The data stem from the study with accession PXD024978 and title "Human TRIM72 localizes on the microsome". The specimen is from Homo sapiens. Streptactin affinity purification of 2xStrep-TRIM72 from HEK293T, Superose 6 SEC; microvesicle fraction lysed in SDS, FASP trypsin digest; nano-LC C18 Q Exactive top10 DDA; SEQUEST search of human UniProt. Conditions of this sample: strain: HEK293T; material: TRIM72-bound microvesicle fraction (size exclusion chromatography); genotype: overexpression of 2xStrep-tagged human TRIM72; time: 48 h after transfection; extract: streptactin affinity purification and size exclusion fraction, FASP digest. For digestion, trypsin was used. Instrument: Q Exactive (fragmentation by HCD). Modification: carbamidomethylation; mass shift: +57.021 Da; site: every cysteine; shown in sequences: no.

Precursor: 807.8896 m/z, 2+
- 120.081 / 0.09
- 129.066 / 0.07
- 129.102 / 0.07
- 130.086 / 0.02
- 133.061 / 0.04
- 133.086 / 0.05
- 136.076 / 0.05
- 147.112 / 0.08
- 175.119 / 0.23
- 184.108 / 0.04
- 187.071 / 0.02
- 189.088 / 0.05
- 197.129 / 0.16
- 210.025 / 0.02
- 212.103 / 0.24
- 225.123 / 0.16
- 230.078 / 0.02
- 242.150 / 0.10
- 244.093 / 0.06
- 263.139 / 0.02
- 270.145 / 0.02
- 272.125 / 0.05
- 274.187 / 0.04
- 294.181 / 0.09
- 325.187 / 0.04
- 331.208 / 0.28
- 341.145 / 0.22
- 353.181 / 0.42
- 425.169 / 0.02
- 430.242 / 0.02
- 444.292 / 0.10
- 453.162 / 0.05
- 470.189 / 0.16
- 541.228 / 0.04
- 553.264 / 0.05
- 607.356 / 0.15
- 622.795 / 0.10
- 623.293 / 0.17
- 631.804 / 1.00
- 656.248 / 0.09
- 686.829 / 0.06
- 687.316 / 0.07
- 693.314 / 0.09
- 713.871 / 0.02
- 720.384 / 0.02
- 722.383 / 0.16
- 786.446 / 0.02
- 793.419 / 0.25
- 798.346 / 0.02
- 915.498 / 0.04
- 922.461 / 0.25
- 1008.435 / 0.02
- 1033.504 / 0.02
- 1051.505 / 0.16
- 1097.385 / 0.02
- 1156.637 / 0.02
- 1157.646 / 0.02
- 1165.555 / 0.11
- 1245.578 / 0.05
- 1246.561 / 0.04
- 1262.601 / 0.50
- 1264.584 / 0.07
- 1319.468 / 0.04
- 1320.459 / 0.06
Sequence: [Gln->pyro-Glu]-QLQPNEEADYLGVR (99%)
Elemental formula: C70H107N19O25
Monoisotopic mass: 1613.7686 Da
Precursor mass error: -2.4 ppm
Matched intensity: 82%
Cleavages seen: 12 of 13
Protein match: Piezo-type mechanosensitive ion channel component 1 (PIEZO1, Q92508)
Marked peaks:
- 120.081 / 0.09 (n/a)
- 129.066 / 0.07 (n/a)
- 129.102 / 0.07 (n/a)
- 130.086 / 0.02 (n/a)
- 133.061 / 0.04 (n/a)
- 133.086 / 0.05 (n/a)
- 136.076 / 0.05 (Y immonium)
- 147.112 / 0.08 (n/a)
- 175.119 / 0.23 (y1)
- 184.108 / 0.04 (int. PN-CO)
- 187.071 / 0.02 (int. AD)
- 189.088 / 0.05 (n/a)
- 197.129 / 0.16 (a2)
- 210.025 / 0.02 (n/a)
- 212.103 / 0.24 (int. PN)
- 225.123 / 0.16 (b2)
- 230.078 / 0.02 (n/a)
- 242.150 / 0.10 (int. LQ)
- 244.093 / 0.06 (int. NE)
- 263.139 / 0.02 (n/a)
- 270.145 / 0.02 (n/a)
- 272.125 / 0.05 (n/a)
- 274.187 / 0.04 (y2)
- 294.181 / 0.09 (n/a)
- 325.187 / 0.04 (a3)
- 331.208 / 0.28 (y3)
- 341.145 / 0.22 (int. PNE)
- 353.181 / 0.42 (b3)
- 425.169 / 0.02 (n/a)
- 430.242 / 0.02 (n/a)
- 444.292 / 0.10 (y4)
- 453.162 / 0.05 (n/a)
- 470.189 / 0.16 (int. PNEE)
- 541.228 / 0.04 (int. PNEEA)
- 553.264 / 0.05 (n/a)
- 607.356 / 0.15 (y5)
- 622.795 / 0.10 (y11-H2O^2)
- 623.293 / 0.17 (y11-NH3^2)
- 631.804 / 1.00 (y11^2)
- 656.248 / 0.09 (int. PNEEAD)
- 686.829 / 0.06 (y12-H2O^2)
- 687.316 / 0.07 (y12-NH3^2)
- 693.314 / 0.09 (b6)
- 713.871 / 0.02 (n/a)
- 720.384 / 0.02 (n/a)
- 722.383 / 0.16 (y6)
- 786.446 / 0.02 (n/a)
- 793.419 / 0.25 (y7)
- 798.346 / 0.02 (n/a)
- 915.498 / 0.04 (n/a)
- 922.461 / 0.25 (y8)
- 1008.435 / 0.02 (b9)
- 1033.504 / 0.02 (y9-H2O)
- 1051.505 / 0.16 (y9)
- 1097.385 / 0.02 (n/a)
- 1156.637 / 0.02 (n/a)
- 1157.646 / 0.02 (n/a)
- 1165.555 / 0.11 (y10)
- 1245.578 / 0.05 (y11-NH3)
- 1246.561 / 0.04 (n/a)
- 1262.601 / 0.50 (y11)
- 1264.584 / 0.07 (n/a)
- 1319.468 / 0.04 (n/a)
- 1320.459 / 0.06 (n/a)